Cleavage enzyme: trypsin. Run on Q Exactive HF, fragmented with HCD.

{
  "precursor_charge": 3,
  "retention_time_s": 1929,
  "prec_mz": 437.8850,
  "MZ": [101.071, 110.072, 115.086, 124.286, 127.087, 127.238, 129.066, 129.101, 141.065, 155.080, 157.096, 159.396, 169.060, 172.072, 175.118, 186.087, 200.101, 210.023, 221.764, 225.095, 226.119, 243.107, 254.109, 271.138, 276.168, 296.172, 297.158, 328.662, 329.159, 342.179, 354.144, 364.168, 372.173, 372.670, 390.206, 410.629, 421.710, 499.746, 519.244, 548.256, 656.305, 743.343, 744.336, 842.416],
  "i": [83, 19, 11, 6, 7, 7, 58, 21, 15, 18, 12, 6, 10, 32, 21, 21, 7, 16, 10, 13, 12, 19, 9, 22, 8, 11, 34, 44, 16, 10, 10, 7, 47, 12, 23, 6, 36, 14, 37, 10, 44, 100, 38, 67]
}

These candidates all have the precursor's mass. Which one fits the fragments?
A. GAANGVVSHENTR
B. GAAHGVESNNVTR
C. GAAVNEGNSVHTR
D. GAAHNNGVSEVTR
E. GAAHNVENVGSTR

Choice A, GAANGVVSHENTR. Counting the matched b and y ions gives 13 for A, 4 for B, 4 for C, 4 for D and 4 for E.

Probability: 99%
Peaks accounted for:
101.071	a2
110.072	immonium H
129.066	b2
129.101	internal GV-CO
157.096	internal GV
172.072	internal NG
175.118	y1
186.087	internal AN
200.101	b3
225.095	internal SH
243.107	internal ANG
271.138	internal NGV
276.168	y2
328.662	y5 2+
354.144	b5-NH3
372.173	y6 2+
390.206	y3
421.710	y7 2+
499.746	y9 2+
519.244	y4
548.256	y10-NH3 2+
656.305	y5
743.343	y6
842.416	y7